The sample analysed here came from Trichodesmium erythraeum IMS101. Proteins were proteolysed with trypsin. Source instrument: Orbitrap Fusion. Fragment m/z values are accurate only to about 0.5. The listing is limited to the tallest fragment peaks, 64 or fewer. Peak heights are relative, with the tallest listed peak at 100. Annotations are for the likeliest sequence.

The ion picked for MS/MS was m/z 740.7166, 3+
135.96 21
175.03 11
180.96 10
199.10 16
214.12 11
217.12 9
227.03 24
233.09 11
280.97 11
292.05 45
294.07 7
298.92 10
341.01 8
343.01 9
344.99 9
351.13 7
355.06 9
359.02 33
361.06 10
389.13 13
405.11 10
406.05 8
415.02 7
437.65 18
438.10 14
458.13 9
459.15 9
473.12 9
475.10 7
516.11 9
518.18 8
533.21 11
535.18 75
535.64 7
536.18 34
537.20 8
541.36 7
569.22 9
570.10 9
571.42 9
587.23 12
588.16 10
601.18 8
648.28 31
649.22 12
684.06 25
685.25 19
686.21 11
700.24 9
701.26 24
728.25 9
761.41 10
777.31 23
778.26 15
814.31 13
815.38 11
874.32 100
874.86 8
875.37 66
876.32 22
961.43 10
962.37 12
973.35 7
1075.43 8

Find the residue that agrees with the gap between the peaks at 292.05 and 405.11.
The separation is 113.06, consistent with leucine or isoleucine (L/I) at residue mass 113.08.

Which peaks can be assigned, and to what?
- y2 +FK, 294.07
- y3 +G, 351.13
- y4 +S, 438.10
- y5 +P, 535.18
- y6 +L, 648.28
- y8 +PE, 874.32
- y8++, 437.65
- b2 +YQ, 292.05
- b3 +I, 405.11
- b4 +Q, 533.21
- y5-NH3, 518.18
- b4-NH3, 516.11
- b8-NH3, 973.35
- y7++ or b6++, 389.13
- y7 or b6, 777.31
- imm. Y, 135.96
- y6 M+1, 649.22

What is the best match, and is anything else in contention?
YQIQPFNVENIPELPSGFK
Conf.: almost certain, 99%

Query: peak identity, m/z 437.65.
At m/z 437.65: y8++, corresponding to the last 8 residues (PELPSGFK), charge 2+.